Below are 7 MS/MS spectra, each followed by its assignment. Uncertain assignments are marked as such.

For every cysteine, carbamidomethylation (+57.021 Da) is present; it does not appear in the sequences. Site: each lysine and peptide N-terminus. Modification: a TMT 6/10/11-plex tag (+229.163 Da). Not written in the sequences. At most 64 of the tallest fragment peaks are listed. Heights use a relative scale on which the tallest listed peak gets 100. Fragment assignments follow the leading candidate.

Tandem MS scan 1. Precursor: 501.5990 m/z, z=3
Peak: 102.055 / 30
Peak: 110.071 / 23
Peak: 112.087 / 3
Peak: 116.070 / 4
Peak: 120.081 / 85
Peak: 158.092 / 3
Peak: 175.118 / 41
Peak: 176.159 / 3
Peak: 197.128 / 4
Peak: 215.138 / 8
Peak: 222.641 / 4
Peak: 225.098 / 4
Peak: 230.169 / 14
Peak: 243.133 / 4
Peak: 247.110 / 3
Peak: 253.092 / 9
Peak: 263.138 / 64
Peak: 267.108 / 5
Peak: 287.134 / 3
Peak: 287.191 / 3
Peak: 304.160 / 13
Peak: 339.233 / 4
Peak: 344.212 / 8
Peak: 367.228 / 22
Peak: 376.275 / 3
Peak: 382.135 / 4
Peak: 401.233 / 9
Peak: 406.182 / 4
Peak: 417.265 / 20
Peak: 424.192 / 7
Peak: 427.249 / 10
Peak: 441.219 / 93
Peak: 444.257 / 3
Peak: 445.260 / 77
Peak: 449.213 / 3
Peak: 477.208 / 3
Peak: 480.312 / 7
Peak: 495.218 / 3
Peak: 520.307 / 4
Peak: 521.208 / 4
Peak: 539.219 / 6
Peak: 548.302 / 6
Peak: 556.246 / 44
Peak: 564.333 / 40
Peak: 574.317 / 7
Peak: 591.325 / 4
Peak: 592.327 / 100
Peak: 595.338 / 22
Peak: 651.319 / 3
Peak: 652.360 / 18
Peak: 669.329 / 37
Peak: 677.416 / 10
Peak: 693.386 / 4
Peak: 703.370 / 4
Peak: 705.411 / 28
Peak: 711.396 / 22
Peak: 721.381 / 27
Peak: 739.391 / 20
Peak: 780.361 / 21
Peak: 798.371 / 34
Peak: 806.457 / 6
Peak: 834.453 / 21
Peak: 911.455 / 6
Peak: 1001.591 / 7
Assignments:
- y1, 175.118
- y2, 304.160
- y3, 441.219
- y4, 556.246
- y5, 669.329
- y6, 798.371
- y7, 911.455
- b1, 287.191
- b2, 344.212
- b3, 445.260
- b4, 592.327
- b5, 705.411
- b6, 834.453
- y1-NH3, 158.092
- y2-NH3, 287.134
- y3-NH3, 424.192
- y4-NH3, 539.219
- y5-H2O, 651.319
- y6-H2O, 780.361
- b3-H2O, 427.249
- b4-H2O, 574.317
- a3, 417.265
- a4, 564.333
- a5, 677.416
- a6, 806.457
- int. LE-CO, 215.138
- int. DH-CO, 225.098
- int. LE, 243.133
- int. DH, 253.092
- int. HE, 267.108
- int. DHE, 382.135
- int. EIDH, 495.218
- imm E, 102.055
- imm H, 110.071
- imm R-NH3, 112.087
- imm F, 120.081
- tag ion, 230.169
Possible sequences:
1) GGTFLEIDHER | 0.99
Elemental formula: C63[13C]4H104N17[15N]O21
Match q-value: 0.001

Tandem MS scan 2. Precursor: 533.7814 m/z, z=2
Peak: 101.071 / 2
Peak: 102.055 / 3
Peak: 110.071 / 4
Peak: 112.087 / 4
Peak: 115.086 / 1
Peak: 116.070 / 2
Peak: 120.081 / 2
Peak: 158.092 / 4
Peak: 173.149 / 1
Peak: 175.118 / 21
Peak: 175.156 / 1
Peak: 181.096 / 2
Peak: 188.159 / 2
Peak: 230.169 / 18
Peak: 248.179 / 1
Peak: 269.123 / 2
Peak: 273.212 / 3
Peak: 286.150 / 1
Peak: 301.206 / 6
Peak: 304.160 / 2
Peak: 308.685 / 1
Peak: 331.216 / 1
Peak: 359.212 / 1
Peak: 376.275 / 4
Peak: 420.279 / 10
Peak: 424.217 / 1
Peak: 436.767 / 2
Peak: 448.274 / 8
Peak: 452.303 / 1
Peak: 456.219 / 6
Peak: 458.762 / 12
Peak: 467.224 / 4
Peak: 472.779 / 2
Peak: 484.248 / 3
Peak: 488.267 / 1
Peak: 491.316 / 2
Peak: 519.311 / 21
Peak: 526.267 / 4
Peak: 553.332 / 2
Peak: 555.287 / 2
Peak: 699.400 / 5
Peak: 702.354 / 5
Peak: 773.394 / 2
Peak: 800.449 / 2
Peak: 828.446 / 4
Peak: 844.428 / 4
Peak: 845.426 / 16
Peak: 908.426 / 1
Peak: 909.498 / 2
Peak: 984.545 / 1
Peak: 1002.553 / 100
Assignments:
- y1, 175.118
- y2, 304.160
- b1, 301.206
- b2, 448.274
- b3, 519.311
- y1-NH3, 158.092
- y2-H2O, 286.150
- y4-CH4SO, 484.248
- y5-CH4SO, 555.287
- y6-CH4SO, 702.354
- b5-CH4SO, 699.400
- b6-CH4SO, 828.446
- a1, 273.212
- a2, 420.279
- a3, 491.316
- imm E, 102.055
- imm R-NH3, 112.087
- imm F, 120.081
- tag ion, 230.169
Possible sequences:
1) AFAPM[Oxidation]ER | 0.60

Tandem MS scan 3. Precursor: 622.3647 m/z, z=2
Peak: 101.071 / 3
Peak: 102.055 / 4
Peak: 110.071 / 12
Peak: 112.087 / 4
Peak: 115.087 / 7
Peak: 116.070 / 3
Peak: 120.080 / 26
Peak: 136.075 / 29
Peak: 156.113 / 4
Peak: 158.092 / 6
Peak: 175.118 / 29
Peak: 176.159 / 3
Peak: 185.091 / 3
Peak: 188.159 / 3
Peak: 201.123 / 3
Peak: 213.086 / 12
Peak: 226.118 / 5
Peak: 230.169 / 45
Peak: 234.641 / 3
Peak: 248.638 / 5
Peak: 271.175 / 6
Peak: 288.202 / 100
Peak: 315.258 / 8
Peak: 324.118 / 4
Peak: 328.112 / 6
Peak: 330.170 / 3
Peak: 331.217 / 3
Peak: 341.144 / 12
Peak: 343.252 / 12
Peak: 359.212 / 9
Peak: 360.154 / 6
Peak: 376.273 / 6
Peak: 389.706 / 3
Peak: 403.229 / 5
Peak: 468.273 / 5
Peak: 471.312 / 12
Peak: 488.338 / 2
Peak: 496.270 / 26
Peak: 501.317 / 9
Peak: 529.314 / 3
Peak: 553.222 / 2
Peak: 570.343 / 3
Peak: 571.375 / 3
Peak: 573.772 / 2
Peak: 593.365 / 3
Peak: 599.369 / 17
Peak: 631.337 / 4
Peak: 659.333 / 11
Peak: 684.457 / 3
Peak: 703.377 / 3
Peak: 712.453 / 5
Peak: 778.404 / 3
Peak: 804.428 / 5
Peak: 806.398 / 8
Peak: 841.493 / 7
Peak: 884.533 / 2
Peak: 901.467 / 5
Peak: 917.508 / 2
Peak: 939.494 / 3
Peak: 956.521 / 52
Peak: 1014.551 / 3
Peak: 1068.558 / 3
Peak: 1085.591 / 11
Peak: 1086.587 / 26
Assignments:
- y1, 175.118
- y2, 288.202
- y3, 403.229
- y7, 901.467
- b1, 343.252
- b2, 471.312
- b3, 599.369
- b4, 712.453
- b5, 841.493
- b6, 956.521
- y1-NH3, 158.092
- y2-NH3, 271.175
- b6-NH3, 939.494
- a1, 315.258
- a3, 571.375
- a4, 684.457
- imm Q, 101.071
- imm E, 102.055
- imm R-NH3, 112.087
- tag ion, 230.169
Possible sequences:
1) LQQIEDLR | 0.95
Elemental formula: C51[13C]4H95N14[15N]O17
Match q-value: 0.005
Source protein: Telomeric repeat-binding factor 2-interacting protein 1 (NEMVEDRAFT_v1g241050, A7RVV1)

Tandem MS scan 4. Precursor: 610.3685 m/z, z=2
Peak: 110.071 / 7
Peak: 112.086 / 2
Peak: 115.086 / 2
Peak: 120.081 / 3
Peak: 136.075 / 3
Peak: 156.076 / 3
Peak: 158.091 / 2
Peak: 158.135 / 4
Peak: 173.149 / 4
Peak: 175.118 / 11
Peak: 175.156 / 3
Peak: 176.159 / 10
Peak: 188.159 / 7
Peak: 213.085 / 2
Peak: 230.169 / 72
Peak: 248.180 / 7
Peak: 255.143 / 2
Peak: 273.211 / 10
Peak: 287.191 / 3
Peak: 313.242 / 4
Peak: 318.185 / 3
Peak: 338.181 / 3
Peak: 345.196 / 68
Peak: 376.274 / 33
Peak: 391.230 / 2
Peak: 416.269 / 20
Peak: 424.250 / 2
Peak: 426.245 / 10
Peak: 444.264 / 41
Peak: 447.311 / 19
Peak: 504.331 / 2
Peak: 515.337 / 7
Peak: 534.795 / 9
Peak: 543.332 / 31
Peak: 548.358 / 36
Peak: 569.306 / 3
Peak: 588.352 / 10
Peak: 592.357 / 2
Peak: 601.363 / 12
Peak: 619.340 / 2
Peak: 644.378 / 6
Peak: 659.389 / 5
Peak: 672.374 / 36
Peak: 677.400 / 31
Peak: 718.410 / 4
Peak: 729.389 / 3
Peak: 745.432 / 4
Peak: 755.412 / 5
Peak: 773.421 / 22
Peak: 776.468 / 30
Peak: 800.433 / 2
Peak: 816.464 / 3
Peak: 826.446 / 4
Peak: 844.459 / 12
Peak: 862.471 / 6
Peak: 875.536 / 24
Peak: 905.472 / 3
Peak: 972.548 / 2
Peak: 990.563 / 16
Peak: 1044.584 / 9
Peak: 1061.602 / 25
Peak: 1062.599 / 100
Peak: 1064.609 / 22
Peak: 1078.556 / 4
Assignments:
- y1, 376.274
- y2, 447.311
- y3, 548.358
- y4, 677.400
- y5, 776.468
- y6, 875.536
- b1, 345.196
- b2, 444.264
- b3, 543.332
- b4, 672.374
- b5, 773.421
- b6, 844.459
- y4-H2O, 659.389
- b5-H2O, 755.412
- b6-H2O, 826.446
- a2, 416.269
- a3, 515.337
- a4, 644.378
- a6, 816.464
- parent-H2O^2, 601.363
- tag ion, 230.169
Possible sequences:
1) DVVETAK | 0.95
Elemental formula: C48[13C]8H96N10[15N]2O17
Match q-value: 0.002
Source protein: Plus3 domain-containing protein (NEMVEDRAFT_v1g96339, A7RWY6)

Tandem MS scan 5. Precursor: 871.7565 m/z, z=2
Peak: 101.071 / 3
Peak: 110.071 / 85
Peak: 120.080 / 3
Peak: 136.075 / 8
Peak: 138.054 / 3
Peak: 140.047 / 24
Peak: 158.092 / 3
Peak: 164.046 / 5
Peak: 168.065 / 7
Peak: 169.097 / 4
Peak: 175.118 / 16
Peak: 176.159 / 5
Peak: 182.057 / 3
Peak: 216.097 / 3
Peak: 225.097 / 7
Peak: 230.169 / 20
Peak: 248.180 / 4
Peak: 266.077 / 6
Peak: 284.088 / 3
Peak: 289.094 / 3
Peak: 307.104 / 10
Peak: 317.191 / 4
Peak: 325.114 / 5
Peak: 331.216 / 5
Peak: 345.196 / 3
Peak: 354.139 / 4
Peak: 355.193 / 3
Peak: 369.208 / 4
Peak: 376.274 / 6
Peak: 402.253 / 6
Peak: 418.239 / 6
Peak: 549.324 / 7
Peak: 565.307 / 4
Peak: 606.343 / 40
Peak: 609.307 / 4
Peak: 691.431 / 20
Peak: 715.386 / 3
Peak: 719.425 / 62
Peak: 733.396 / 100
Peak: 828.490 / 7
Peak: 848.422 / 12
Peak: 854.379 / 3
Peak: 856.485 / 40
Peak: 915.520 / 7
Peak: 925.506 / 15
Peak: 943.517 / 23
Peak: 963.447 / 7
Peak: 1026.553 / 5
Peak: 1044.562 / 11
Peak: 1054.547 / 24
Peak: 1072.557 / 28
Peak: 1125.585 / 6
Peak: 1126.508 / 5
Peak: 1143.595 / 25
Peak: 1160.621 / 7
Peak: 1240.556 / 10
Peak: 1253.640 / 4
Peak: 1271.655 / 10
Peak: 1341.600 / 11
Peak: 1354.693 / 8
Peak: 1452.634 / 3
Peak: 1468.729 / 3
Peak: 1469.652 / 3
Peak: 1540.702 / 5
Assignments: -
Possible sequences: no confident match

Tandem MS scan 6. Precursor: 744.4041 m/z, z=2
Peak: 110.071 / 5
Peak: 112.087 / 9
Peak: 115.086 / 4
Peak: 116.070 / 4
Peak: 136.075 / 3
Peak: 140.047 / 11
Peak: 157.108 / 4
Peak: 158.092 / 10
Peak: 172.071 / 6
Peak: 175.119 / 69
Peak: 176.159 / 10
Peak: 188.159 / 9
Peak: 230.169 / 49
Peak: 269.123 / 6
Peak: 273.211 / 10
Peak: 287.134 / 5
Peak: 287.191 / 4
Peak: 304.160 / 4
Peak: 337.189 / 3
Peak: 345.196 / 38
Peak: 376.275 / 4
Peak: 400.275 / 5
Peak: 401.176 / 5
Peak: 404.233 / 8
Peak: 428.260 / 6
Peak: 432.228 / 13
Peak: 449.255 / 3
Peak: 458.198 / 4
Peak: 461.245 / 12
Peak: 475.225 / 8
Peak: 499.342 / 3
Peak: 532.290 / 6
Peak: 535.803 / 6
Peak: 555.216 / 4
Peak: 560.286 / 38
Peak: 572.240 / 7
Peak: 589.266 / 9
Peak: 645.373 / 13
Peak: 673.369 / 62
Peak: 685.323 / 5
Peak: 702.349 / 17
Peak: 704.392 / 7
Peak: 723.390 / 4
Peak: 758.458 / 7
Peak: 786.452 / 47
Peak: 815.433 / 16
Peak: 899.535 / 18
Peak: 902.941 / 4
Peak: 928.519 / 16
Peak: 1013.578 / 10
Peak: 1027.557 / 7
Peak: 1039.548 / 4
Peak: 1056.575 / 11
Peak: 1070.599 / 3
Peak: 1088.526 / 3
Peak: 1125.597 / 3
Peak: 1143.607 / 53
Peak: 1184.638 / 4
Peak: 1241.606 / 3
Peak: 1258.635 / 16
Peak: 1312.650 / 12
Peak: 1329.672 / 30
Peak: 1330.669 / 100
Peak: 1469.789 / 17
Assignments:
- y1, 175.119
- y4, 461.245
- y10, 1088.526
- b1, 287.191
- b2, 400.275
- b3, 499.342
- b8, 1027.557
- y1-H2O, 157.108
- y1-NH3, 158.092
- imm R-NH3, 112.087
- tag ion, 230.169
Possible sequences:
1) GIVNEGLDASQR | 0.45

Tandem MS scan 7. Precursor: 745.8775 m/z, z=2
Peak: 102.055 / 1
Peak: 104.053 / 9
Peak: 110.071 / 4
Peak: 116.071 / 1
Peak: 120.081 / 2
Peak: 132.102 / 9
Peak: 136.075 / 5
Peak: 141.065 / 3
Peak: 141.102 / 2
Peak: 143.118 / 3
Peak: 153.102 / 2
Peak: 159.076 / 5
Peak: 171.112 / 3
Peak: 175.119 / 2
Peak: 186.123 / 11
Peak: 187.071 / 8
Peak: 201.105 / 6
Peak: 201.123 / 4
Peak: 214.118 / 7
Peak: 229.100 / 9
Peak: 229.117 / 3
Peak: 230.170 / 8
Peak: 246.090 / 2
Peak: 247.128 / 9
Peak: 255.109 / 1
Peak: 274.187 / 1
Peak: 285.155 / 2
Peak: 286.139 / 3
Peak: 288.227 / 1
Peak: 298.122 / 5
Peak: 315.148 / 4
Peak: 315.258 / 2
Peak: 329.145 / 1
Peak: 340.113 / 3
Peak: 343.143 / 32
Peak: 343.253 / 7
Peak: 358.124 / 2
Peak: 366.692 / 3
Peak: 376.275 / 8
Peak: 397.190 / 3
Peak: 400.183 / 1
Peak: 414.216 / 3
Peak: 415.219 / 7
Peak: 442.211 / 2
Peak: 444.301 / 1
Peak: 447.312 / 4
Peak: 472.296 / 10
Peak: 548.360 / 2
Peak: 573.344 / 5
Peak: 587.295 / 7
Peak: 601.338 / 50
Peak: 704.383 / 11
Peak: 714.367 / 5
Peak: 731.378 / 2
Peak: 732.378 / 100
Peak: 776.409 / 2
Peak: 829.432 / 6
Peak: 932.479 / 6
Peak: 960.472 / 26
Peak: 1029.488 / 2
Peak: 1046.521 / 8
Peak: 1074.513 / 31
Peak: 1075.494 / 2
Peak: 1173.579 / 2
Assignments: -
Possible sequences: unassigned

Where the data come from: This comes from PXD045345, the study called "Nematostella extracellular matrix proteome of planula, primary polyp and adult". The sample was prepared from Nematostella vectensis. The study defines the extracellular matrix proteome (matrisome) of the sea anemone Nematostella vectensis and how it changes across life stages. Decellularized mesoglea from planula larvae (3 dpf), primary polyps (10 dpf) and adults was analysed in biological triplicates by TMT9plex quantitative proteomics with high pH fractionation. The digesting enzyme was trypsin. Run on Q Exactive.